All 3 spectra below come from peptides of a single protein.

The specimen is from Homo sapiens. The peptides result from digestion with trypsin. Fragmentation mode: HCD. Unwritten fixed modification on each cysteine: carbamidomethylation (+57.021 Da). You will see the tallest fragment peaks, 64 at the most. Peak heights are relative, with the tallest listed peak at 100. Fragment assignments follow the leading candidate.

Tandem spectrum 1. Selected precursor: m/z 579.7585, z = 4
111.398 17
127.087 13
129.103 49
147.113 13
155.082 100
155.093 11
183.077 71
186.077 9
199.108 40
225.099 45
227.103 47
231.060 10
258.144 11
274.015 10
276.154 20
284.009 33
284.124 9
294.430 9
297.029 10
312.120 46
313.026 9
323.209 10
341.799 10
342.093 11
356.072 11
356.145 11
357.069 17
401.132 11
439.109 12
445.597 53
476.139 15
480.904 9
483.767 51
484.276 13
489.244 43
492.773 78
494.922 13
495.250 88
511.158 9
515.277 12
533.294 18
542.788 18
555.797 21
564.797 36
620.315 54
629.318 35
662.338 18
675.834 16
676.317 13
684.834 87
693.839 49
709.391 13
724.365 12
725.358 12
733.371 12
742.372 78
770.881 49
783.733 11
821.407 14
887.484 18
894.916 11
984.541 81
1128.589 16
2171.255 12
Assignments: 147.113 (y1 +K) | 276.154 (y2 +E) | 533.294 (y4 +EK) | 662.338 (y5 +E) | 887.484 (y7 +PK) | 984.541 (y8 +P) | 492.773 (y8^2) | 1128.589 (y10 +GS) | 564.797 (y10^2) | 629.318 (y11^2 +E) | 693.839 (y12^2 +E) | 742.372 (y13^2 +P) | 495.250 (y13^3) | 770.881 (y14^2 +G) | 821.407 (y15^2 +T) | 129.103 (y1-18) | 258.144 (y2-18) | 515.277 (y4-18) | 483.767 (y8-18^2) | 555.797 (y10-18^2) | 620.315 (y11-18^2) | 684.834 (y12-18^2) | 733.371 (y13-18^2) | 183.077 (b2-18) | 312.120 (b3-18) | 127.087 (int GP-28) | 155.082 (int GP) | 199.108 (int PE-28) | 227.103 (int PE) | 231.060 (int DD) | 284.124 (int GPE) | 323.209 (int PPK) | 356.145 (int PEE) | 709.391 (int PPKEEK)
Leading candidate: EAEDDDTGPEEGSPPKEEKEK
Est. probability: 99%

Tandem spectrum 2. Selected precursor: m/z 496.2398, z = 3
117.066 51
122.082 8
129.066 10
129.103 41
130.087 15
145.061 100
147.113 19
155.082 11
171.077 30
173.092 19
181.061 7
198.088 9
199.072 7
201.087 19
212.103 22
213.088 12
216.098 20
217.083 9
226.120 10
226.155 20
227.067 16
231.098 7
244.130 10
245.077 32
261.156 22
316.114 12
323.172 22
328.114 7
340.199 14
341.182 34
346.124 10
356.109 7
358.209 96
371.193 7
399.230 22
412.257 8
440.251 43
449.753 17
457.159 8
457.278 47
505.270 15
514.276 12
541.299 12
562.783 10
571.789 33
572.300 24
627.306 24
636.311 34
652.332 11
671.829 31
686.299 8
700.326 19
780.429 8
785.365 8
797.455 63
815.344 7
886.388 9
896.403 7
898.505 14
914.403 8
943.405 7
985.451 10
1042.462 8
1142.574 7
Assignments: 147.113 (y1 +K) | 261.156 (y2 +N) | 358.209 (y3 +P) | 457.278 (y4 +V) | 572.300 (y5 +D) | 797.455 (y7 +PK) | 399.230 (y7^2) | 898.505 (y8 +T) | 449.753 (y8^2) | 514.276 (y9^2 +Q[+0.9840]) | 1142.574 (y10 +D) | 571.789 (y10^2) | 636.311 (y11^2 +E) | 671.829 (y12^2 +A) | 145.061 (b2 +SG) | 216.098 (b3 +A) | 129.103 (y1-18) | 130.087 (y1-17) | 244.130 (y2-17) | 340.199 (y3-18) | 341.182 (y3-17) | 440.251 (y4-17) | 780.429 (y7-17) | 505.270 (y9-18^2) | 562.783 (y10-18^2) | 627.306 (y11-18^2) | 198.088 (b3-18) | 117.066 (a2) | 129.066 (int GA) | 173.092 (int AE-28) | 201.087 (int AE) | 212.103 (int PN) | 213.088 (int Q[+0.9840]T-18) | 217.083 (int ED-28) | 226.155 (int PK) | 227.067 (int ED-18) | 231.098 (int Q[+0.9840]T) | 245.077 (int ED) | 316.114 (int AED) | 328.114 (int DQ[+0.9840]T-18) | 346.124 (int DQ[+0.9840]T)
Leading candidate: SGAEDQ[+0.9840]TPKDVPNK
Est. probability: 99%

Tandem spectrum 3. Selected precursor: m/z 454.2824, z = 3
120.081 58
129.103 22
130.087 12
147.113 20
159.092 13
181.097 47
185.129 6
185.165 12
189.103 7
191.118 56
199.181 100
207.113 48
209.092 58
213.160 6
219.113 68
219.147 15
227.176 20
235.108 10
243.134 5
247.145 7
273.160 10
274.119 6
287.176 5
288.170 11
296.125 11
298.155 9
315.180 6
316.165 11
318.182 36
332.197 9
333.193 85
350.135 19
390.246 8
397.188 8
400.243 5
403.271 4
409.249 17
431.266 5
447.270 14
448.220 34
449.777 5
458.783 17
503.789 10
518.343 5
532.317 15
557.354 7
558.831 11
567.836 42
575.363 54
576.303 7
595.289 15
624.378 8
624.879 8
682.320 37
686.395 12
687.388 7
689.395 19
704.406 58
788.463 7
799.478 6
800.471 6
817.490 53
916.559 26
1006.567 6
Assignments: 147.113 (y1 +K) | 390.246 (y3 +RS) | 518.343 (y4 +K) | 575.363 (y5 +G) | 704.406 (y6 +E) | 817.490 (y7 +L) | 409.249 (y7^2) | 916.559 (y8 +V) | 458.783 (y8^2) | 532.317 (y9^2 +F) | 567.836 (y10^2 +A) | 624.378 (y11^2 +I) | 227.176 (b2 +II) | 129.103 (y1-18) | 130.087 (y1-17) | 557.354 (y5-18) | 686.395 (y6-18) | 799.478 (y7-18) | 800.471 (y7-17) | 400.243 (y7-18^2) | 449.777 (y8-18^2) | 558.831 (y10-18^2) | 199.181 (a2) | 185.129 (int IA) | 185.165 (int VL-28) | 191.118 (int AF-28) | 213.160 (int VL) | 219.113 (int AF) | 219.147 (int FV-28) | 243.134 (int LE) | 247.145 (int FV) | 318.182 (int AFV) | 332.197 (int IAF) | 431.266 (int IAFV) | 120.081 (imm. F) | 624.879 (y11^2 iso1)
Leading candidate: IIAFVLEGKRSK
Est. probability: 99%

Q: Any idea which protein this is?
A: Trans-Golgi network integral membrane protein 2 (TGOLN2, O43493).

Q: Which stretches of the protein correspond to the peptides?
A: SGAEDQTPKDVPNK (196-209), EAEDDDTGPEEGSPPKEEKEK (325-345), IIAFVLEGKRSK (409-420).

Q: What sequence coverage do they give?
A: They account for 47 of the protein's 437 residues (11%).